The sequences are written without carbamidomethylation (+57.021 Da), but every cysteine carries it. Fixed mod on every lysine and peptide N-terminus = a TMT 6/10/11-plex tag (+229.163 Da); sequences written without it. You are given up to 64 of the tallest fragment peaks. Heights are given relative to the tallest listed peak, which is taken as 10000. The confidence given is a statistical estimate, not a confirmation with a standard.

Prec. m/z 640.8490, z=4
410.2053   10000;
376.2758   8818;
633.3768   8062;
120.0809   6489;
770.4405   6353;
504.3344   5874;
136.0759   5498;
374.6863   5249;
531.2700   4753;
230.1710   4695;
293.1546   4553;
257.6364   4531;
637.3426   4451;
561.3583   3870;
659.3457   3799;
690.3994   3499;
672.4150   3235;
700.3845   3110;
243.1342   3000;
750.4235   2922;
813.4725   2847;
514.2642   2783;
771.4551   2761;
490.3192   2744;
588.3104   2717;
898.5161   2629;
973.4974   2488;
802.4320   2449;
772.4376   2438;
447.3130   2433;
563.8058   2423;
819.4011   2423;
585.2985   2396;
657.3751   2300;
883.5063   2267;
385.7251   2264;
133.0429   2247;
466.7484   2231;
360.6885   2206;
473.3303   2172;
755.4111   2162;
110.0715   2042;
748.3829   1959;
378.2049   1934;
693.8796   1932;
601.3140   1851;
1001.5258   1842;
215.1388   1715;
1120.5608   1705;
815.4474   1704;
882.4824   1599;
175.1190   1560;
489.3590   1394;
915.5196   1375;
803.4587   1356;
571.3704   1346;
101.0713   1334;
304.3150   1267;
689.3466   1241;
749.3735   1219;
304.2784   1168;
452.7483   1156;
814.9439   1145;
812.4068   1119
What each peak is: 376.28: y1 +K; 447.31: y2 +A; 504.33: y3 +G; 633.38: y4 +E; 770.44: y5 +H; 385.73: y5(2+); 563.81: y8(2+) +DQL; 637.34: y9(2+) +F; 693.88: y10(2+) +L; 750.42: y11(2+) +L; 814.94: y12(2+) +E; 514.26: b2 +M[Oxidation]H; 257.64: b2(2+); 585.30: b3 +A; 293.15: b3(2+); 374.69: b4(2+) +Y; 819.40: b5 +A; 410.21: b5(2+); 466.75: b6(2+) +L; 531.27: b7(2+) +E; 215.14: int(LE-CO); 243.13: int(LE); 101.07: imm Q; 110.07: imm H; 120.08: imm F; 136.08: imm Y; 230.17: intact tag; 815.45: y12(2+) M+1
Best match: M[Oxidation]HAYALELLFDQLHEGAK (prob. 98%)
PTMs: oxidation on M1; Molecular formula: C111[13C]8H184N26[15N]2O32S; Error: +4.2 ppm; Intensity explained: 59%; Protein: Protein-L-isoaspartate(D-aspartate) O-methyltransferase (Pcmt1, P22062); Protein's organism: Rattus norvegicus; Observed mass: 2559.367 Da

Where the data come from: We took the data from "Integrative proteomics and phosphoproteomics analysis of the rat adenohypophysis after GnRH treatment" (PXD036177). Taxon: Rattus norvegicus. The sample: material: adenohypophysis; multiplexed conditions: negative control and GnRH (gonadorelin) treated. The digest was prepared with trypsin. The peptide ions were fragmented by HCD; the mass spectrometer was Q Exactive HF.